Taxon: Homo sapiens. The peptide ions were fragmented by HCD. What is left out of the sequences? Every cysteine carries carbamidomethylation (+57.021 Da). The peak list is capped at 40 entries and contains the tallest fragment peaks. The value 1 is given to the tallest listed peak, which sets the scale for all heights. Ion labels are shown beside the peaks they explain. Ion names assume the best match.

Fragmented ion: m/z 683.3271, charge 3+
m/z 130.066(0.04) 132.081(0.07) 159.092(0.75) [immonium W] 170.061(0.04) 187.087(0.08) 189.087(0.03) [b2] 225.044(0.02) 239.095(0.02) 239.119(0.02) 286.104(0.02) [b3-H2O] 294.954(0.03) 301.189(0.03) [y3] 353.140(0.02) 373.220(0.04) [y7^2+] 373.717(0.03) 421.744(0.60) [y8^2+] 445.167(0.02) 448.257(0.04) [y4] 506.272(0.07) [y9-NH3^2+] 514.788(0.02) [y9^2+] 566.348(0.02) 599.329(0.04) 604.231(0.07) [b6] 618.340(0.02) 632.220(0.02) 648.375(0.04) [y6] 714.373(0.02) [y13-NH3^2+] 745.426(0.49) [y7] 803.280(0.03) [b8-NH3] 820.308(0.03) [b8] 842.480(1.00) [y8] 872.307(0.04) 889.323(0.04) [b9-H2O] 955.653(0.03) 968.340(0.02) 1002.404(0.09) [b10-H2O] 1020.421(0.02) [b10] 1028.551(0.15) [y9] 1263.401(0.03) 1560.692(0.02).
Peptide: STDGNETDSIWPPSIFGPK - 0.99
PTMs: none; Precursor mass error: +2.9 ppm; Intensity explained: 85%; Backbone bonds with an ion: 9 of 18; Protein: Protein cordon-bleu (COBL, O75128); Taxon: Homo sapiens